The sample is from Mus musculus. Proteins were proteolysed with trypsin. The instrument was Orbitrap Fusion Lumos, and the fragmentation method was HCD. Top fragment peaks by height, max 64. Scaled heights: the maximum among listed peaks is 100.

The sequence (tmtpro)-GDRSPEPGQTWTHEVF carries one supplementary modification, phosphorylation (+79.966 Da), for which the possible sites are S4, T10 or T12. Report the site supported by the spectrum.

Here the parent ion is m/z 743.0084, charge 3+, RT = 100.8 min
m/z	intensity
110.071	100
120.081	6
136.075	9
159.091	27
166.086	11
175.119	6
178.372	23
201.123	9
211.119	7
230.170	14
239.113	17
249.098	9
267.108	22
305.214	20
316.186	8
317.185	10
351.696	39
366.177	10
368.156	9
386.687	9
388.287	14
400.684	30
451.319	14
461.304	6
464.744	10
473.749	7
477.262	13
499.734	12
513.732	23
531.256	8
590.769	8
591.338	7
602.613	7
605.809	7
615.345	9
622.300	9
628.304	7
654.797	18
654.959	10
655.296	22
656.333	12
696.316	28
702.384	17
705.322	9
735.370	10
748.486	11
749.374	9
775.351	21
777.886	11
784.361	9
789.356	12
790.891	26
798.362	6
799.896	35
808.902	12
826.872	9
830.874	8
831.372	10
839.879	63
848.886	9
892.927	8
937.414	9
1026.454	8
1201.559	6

On the basis of b6^2 at 513.732, b8^2 at 590.769 and b9^2 at 654.797, the site that fits is S4, not T10. The ion evidence from b6^2 at 513.732, b8^2 at 590.769 and b9^2 at 654.797 matches a modified S4 and not a modification on T12. S4 carries the modification: (tmtpro)-GDRS(ph)PEPGQTWTHEVF.

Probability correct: 99%
Fragment assignments: 166.09 [y1] | 531.26 [y4] | 1201.56 [y10] | 477.26 [b2] | 317.19 [b3^2] | 400.68 [b4^2] | 1026.45 [b6] | 513.73 [b6^2] | 590.77 [b8^2] | 654.80 [b9^2] | 705.32 [b10^2] | 798.36 [b11^2] | 848.89 [b12^2] | 702.38 [b4-H3PO4] | 351.70 [b4-H3PO4^2] | 464.74 [b6-H3PO4^2] | 605.81 [b9-H3PO4^2] | 656.33 [b10-H3PO4^2] | 696.32 [b10-H2O^2] | 749.37 [b11-H3PO4^2] | 789.36 [b11-H2O^2] | 799.90 [b12-H3PO4^2] | 839.88 [b12-H2O^2] | 211.12 [internal TH-CO] | 239.11 [internal TH] | 249.10 [internal HE-H2O] | 267.11 [internal HE] | 366.18 [internal HEV] | 368.16 [internal THE] | 110.07 [imm H] | 120.08 [imm F] | 159.09 [imm W] | 305.21 [tag ion] | 655.30 [b9^2 isotope]